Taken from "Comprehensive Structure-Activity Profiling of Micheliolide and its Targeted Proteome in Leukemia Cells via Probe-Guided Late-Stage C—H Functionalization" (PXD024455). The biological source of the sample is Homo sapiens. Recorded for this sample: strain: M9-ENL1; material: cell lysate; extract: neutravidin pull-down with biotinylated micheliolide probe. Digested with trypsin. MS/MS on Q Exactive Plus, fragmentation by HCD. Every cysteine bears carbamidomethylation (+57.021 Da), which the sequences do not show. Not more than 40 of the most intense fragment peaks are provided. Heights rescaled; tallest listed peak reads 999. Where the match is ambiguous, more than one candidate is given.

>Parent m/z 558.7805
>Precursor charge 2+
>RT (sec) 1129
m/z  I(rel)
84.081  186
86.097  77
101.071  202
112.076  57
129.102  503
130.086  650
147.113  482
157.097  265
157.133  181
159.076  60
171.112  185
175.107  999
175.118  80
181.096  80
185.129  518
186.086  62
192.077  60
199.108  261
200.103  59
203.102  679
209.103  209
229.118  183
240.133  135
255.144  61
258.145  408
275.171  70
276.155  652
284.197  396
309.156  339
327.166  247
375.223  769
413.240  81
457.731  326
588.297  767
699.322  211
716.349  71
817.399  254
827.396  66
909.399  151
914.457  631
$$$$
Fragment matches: 147.113: y1 +K; 275.171: y2 +Q; 588.297: y5 +PSE; 716.349: y6 +Q; 817.399: y7 +T; 914.457: y8 +P; 457.731: y8 2+; 203.102: b2 +TT; 129.102: y1-H2O; 130.086: y1-NH3; 258.145: y2-NH3; 699.322: y6-NH3; 175.107: a2; 171.112: internal-TP-CO; 181.096: internal-TP-H2O; 199.108: internal-TP; 309.156: internal-PTQ-H2O; 327.166: internal-PTQ; 84.081: immonium K-NH3; 101.071: immonium Q
Proposed peptide: TTPTQPSEQK
Posterior probability: 0.99
Calculated mass: 1115.5459 Da | Bond coverage: 6 of 9 | Source protein: SR-related and CTD-associated factor 4 (SCAF4, O95104) | Order not fixed by the main ion series: P6-E8